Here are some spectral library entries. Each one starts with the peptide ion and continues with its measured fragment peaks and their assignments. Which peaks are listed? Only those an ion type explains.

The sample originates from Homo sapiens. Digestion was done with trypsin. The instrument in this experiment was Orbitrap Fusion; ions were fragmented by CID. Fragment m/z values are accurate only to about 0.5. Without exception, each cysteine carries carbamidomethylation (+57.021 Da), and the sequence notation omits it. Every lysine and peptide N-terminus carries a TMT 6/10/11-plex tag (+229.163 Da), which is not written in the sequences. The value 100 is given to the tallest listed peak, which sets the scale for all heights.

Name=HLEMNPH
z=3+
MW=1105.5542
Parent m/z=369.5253
|m/z|Intensity [%]|ion|
|---|---|---|
|110.15|7|H immonium|
|156.11|26|y1|
|235.13|12|y2-H2O|
|240.91|16|b2++|
|249.79|7|y4++|
|253.16|28|y2|
|305.32|100|b3++|
|339.30|41|a1|
|363.58|58|parent-H2O+++|
|428.01|69|b5++|
|452.37|4|a2|
|476.61|30|b6++|
|480.35|25|b2|
|481.43|6|b2 13C|
|498.25|79|y4|
|499.29|11|y4 13C|
|627.18|24|y5|
|628.28|7|y5 13C|
Confidence in the match: 0.98

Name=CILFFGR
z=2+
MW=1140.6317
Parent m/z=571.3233
|m/z|Intensity [%]|ion|
|---|---|---|
|175.10|11|y1|
|362.20|43|a1|
|390.22|48|b1|
|475.23|18|a2|
|503.29|36|b2|
|562.50|94|parent-H2O++|
|616.36|100|b3|
|617.54|10|b3 13C|
|735.38|12|y6-NH3 or a4|
|752.40|61|y6|
|753.52|10|y6 13C|
|882.37|8|a5|
|910.47|64|b5|
|967.35|47|b6|
Confidence in the match: 0.99